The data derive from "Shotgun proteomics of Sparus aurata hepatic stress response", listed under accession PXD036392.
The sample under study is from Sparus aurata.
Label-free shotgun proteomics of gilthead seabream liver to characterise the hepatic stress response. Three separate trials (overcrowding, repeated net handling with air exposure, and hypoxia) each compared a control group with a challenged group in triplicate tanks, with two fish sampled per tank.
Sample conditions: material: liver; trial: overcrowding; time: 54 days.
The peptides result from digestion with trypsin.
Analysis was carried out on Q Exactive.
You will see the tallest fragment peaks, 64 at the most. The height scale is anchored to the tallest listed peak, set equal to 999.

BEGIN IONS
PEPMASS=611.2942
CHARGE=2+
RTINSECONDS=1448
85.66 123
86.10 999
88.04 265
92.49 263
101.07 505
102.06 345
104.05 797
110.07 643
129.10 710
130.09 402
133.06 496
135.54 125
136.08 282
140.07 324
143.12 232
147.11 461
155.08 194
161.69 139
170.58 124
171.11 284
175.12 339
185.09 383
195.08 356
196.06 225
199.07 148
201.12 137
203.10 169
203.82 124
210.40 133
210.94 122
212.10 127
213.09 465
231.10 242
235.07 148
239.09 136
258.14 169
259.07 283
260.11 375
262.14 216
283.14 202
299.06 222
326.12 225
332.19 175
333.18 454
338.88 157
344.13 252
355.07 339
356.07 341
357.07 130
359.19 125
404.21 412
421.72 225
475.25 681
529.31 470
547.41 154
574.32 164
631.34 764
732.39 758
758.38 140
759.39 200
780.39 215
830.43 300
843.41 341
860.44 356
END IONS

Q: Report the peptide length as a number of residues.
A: Residues: 12.

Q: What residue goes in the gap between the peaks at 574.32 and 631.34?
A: Peak-to-peak difference 57.02; matches glycine (G), residue mass 57.02.

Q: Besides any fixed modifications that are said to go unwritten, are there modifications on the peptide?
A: No reportable modification.

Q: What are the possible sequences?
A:
1) ETMQTGVAAADK, high, 99%

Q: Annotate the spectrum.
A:
ion	m/z
M immonium	104.05
y7	631.34
y8	732.39
y1-H2O	129.10
y5	475.25
Q immonium	101.07
b2-H2O	213.09
y1	147.11
y3	333.18
y4	404.21
y1-NH3	130.09
y9	860.44
a1	102.06
y9-NH3	843.41
D immonium	88.04
b3-H2O	344.13
b2	231.10
y9-H2O²⁺	421.72
y2	262.14
a2	203.10
internal-TGV	258.14
y6	574.32